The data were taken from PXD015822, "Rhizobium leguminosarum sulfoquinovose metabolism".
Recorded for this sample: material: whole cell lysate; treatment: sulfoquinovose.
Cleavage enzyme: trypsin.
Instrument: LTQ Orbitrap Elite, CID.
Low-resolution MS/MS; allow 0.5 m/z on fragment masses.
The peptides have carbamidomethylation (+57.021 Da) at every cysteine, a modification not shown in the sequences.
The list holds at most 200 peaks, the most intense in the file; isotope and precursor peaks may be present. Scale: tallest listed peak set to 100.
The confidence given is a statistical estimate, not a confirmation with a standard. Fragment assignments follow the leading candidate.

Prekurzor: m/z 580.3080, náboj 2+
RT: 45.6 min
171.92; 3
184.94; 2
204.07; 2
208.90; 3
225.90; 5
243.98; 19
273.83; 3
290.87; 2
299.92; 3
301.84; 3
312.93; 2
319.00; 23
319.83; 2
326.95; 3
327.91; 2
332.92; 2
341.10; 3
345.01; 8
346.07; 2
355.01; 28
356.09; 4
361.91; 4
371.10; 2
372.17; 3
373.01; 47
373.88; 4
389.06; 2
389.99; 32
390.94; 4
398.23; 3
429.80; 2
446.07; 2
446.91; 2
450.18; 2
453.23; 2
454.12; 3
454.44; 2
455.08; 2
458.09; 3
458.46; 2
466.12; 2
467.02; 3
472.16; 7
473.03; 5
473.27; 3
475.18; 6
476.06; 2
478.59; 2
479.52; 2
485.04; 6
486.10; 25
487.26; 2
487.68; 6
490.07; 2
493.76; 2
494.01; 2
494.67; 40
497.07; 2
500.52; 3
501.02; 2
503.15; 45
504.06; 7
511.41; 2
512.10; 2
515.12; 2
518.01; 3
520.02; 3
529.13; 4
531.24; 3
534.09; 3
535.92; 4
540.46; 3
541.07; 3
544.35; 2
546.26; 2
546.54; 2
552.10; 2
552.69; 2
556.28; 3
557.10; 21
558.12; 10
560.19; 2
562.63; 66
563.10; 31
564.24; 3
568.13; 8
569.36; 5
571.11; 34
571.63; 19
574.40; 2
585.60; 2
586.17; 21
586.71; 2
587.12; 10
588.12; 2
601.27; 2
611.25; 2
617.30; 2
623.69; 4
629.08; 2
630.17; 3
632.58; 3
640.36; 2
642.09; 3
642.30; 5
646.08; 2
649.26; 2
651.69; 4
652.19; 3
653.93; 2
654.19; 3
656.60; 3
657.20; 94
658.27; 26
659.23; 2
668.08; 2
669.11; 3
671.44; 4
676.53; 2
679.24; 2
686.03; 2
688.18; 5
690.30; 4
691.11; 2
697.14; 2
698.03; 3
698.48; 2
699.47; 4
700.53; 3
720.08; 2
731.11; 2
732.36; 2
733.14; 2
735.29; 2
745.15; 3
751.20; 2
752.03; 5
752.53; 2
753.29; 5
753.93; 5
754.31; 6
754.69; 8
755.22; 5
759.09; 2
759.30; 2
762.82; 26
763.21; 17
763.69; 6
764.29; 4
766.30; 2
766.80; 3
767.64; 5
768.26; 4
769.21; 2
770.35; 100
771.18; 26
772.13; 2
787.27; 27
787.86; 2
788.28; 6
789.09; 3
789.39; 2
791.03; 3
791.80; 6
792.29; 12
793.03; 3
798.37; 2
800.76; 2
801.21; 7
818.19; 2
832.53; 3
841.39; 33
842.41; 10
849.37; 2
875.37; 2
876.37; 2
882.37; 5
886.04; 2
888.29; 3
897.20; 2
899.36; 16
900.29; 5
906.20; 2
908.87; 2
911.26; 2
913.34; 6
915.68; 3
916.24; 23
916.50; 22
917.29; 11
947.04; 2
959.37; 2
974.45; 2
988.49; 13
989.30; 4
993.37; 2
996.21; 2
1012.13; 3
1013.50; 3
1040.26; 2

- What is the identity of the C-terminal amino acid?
  It is lysine (K).

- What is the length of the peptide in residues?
  11 residues in total.

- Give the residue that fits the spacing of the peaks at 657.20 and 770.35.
  Measured gap 113.15 versus residue mass 113.08: a match to leucine or isoleucine (L/I).

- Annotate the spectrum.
  243.98	y2 +PK
472.16	y4 +VE
586.17	y5 +N
657.20	y6 +A
770.35	y7 +I
841.39	y8 +A
988.49	y9 +F
494.67	y9++
171.92	b2 +GN
319.00	b3 +F
389.99	b4 +A
503.15	b5 +I
688.18	b7 +AN
787.27	b8 +V
916.24	b9 +E
355.01	y3-H2O
454.12	y4-H2O
568.13	y5-H2O
753.29	y7-NH3
486.10	b5-NH3
557.10	b6-NH3
899.36	b9-NH3
373.01	y3 or b4-NH3
571.11	parent-H2O++
390.94	b4 iso1
487.26	b5-NH3 iso1
504.06	b5 iso1
558.12	b6-NH3 iso1
658.27	y6 iso1
771.18	y7 iso1
842.41	y8 iso1
900.29	b9-NH3 iso1
989.30	y9 iso1

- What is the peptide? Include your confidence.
  GNFAIANVEPK, near certain